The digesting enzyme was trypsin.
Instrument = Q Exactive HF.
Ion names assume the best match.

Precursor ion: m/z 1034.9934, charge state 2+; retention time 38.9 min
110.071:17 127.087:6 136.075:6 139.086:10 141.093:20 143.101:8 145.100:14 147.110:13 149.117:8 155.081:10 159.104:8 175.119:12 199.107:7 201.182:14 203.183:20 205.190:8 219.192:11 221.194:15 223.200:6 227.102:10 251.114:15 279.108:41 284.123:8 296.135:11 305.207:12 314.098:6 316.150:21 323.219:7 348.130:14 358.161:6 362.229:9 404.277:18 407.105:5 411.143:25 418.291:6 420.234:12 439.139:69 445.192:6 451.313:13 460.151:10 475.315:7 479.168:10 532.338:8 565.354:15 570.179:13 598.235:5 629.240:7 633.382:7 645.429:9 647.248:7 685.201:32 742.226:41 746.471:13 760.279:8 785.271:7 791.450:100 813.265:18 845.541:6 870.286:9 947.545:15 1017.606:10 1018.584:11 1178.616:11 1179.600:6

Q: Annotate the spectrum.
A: y_1 = 451.313, y_3 = 565.354, y_5 = 791.450, y_7 = 947.545, y_8 = 1018.584, y_9 = 1178.616, b_3 = 316.150, b_4 = 445.192, b_6 = 647.248, b_6-H2O = 629.240, b_7-H2O = 760.279, int(PEG) = 284.123, int(DIE) = 358.161

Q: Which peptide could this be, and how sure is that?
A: SDIEDSMIC(cam)AGVPEGGK(itraq8) [99%]

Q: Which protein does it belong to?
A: Trypsin (C7M84_012957, A0A3R7M720), residues 196 to 212; it is shared, with other genes numbering 10.

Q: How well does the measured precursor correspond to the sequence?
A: The calculated m/z is 1034.9953, so the error is -1.8 ppm.

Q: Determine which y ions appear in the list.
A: y1, y3, y5, y7, y8 and y9.

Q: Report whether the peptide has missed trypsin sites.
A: Missed cleavages: none.